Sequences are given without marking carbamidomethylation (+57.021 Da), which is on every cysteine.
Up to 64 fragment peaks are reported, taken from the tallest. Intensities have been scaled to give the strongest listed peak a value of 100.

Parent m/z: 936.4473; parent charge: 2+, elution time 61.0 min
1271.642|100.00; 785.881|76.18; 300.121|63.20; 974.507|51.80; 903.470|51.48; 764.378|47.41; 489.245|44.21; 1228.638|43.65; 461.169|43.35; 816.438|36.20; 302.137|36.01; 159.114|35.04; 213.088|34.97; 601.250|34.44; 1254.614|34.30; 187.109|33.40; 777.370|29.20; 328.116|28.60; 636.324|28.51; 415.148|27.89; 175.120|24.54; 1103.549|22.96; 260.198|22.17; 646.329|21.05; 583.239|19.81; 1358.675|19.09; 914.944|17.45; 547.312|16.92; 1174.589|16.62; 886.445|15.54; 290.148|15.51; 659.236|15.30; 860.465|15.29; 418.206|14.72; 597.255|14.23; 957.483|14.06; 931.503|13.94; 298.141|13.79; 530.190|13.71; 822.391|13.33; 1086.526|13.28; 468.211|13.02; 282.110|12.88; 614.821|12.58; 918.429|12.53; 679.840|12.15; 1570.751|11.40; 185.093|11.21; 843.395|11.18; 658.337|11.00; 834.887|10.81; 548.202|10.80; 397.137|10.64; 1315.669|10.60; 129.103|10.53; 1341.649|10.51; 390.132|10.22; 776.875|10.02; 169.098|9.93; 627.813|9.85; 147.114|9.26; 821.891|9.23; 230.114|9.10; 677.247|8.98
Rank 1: SVDPDSPAEASGLR[Deamidated]AQDR (99%)
Molecular formula: C75H122N24O32 | Intensity explained: 74% | Bonds covered: 14 of 17 | Precursor neutral mass: 1870.880 Da
Fragment annotation: 159.11 (a2+), 169.10 (b2-H2O+), 175.12 (y1+), 185.09 (internal SP), 187.11 (b2+), 213.09 (internal DP), 282.11 (internal PDS-H2O), 290.15 (y2+), 298.14 (internal PAE), 300.12 (internal PDS), 302.14 (b3+), 328.12 (internal DPD), 415.15 (internal DPDS), 418.21 (y3+), 468.21 (internal PDSPA), 489.25 (y4+), 583.24 (b6-H2O+), 597.26 (internal PDSPAE), 601.25 (b6+), 627.81 (y12-NH3++), 636.32 (y12++), 646.33 (y5+), 679.84 (y13++), 776.88 (y15-H2O++), 777.37 (y15-NH3++), 785.88 (y15++), 816.44 (y7+), 834.89 (y16-NH3++), 843.40 (y16++), 886.45 (y8-NH3+), 903.47 (y8+), 957.48 (y9-NH3+), 974.51 (y9+), 1086.53 (y10-NH3+), 1103.55 (y10+), 1174.59 (y11+), 1254.61 (y12-NH3+), 1271.64 (y12+), 1341.65 (y13-NH3+), 1358.68 (y13+), 1570.75 (y15+)

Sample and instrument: Organism of origin: Homo sapiens. Sample details: material: saliva; clinical group: healthy; fraction: 7. Protein cleavage by trypsin. Fragmentation mode: HCD.